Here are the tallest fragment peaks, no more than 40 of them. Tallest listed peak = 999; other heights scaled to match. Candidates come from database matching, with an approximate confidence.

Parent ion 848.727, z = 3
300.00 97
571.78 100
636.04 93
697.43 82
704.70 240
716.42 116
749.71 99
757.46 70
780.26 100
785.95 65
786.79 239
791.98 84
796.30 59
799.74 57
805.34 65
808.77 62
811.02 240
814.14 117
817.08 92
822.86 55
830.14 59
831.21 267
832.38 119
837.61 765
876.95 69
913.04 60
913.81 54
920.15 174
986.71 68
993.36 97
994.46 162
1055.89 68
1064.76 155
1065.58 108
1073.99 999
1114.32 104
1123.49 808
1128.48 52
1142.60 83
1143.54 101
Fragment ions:
m/z 757.46: y6
m/z 1142.60: y9
m/z 571.78: y9^2
m/z 636.04: y10^2
m/z 704.70: y11^2
m/z 920.15: y15^2
m/z 993.36: y16^2
m/z 1073.99: y17^2
m/z 1123.49: y18^2
m/z 791.98: y19^3
m/z 811.02: y20^3
m/z 300.00: b3
m/z 837.61: b14^2
m/z 817.08: y13-H2O^2
m/z 994.46: a9
Call: NGQVC[Carbamidomethyl]FSTQDHKPC[Propionamide]NPVEKER
Reliability: 35%

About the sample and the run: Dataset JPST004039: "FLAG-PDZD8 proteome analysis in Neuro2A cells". Sampled organism(s): Mus musculus. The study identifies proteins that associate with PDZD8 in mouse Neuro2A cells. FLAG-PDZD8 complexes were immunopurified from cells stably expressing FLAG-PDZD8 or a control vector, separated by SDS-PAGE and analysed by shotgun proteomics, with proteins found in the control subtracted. Recorded for this sample: strain: Neuro2A; material: cells; extract: anti-FLAG immunoprecipitate. Proteolysis was carried out with trypsin. The mass spectrometer was LTQ Orbitrap. Fragment tolerance: 0.5 m/z.